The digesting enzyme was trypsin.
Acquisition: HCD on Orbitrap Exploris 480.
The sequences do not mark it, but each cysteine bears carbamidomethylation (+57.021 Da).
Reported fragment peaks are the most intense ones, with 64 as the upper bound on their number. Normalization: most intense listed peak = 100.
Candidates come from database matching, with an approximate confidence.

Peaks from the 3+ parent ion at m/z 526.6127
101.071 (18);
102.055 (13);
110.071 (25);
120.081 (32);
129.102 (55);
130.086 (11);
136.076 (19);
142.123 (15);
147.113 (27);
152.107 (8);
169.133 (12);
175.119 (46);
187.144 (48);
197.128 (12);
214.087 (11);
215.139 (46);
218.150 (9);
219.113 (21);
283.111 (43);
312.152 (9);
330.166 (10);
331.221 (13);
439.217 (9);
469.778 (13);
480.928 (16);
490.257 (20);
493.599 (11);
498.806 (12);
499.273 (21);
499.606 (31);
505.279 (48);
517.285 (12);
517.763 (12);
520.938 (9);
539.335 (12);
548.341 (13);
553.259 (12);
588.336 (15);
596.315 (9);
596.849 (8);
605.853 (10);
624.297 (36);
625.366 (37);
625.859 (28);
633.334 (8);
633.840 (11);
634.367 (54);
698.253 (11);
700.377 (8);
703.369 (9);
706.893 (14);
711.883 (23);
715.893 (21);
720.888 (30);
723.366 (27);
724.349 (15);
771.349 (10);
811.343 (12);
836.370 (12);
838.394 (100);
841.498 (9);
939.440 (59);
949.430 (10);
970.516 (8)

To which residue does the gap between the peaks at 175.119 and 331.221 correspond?
The peaks are 156.102 apart, matching arginine (R) with residue mass 156.101.

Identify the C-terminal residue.
R, that is, arginine.

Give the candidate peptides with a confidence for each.
M[Oxidation]YGDVVVRPVDRR
P(correct): 99%
Other contenders: none

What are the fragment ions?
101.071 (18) [unknown];
102.055 (13) [unknown];
110.071 (25) [unknown];
120.081 (32) [unknown];
129.102 (55) [unknown];
130.086 (11) [unknown];
136.076 (19) [immonium Y];
142.123 (15) [unknown];
147.113 (27) [unknown];
152.107 (8) [unknown];
169.133 (12) [unknown];
175.119 (46) [y1];
187.144 (48) [unknown];
197.128 (12) [unknown];
214.087 (11) [unknown];
215.139 (46) [unknown];
218.150 (9) [unknown];
219.113 (21) [unknown];
283.111 (43) [a2];
312.152 (9) [internal PVD];
330.166 (10) [unknown];
331.221 (13) [y2];
439.217 (9) [unknown];
469.778 (13) [unknown];
480.928 (16) [unknown];
490.257 (20) [unknown];
493.599 (11) [unknown];
498.806 (12) [y8^2];
499.273 (21) [unknown];
499.606 (31) [unknown];
505.279 (48) [precursor-CH4SO^3];
517.285 (12) [unknown];
517.763 (12) [unknown];
520.938 (9) [precursor-NH3^3];
539.335 (12) [y9-H2O^2];
548.341 (13) [y9^2];
553.259 (12) [unknown];
588.336 (15) [unknown];
596.315 (9) [unknown];
596.849 (8) [y10-H2O^2];
605.853 (10) [y10^2];
624.297 (36) [unknown];
625.366 (37) [y11-H2O^2];
625.859 (28) [y11-NH3^2];
633.334 (8) [unknown];
633.840 (11) [unknown];
634.367 (54) [y11^2];
698.253 (11) [unknown];
700.377 (8) [unknown];
703.369 (9) [unknown];
706.893 (14) [y12-H2O^2];
711.883 (23) [unknown];
715.893 (21) [y12^2];
720.888 (30) [unknown];
723.366 (27) [unknown];
724.349 (15) [unknown];
771.349 (10) [unknown];
811.343 (12) [unknown];
836.370 (12) [unknown];
838.394 (100) [unknown];
841.498 (9) [unknown];
939.440 (59) [unknown];
949.430 (10) [unknown];
970.516 (8) [unknown]
Probable second peptide in the scan: LTDVANYEK/2 at m/z 526.77, with y1 147.113, b2 215.139, b3 330.166, y3 439.217, y4 553.259, y5 624.297, y6 723.366, y7 838.394, y8 939.440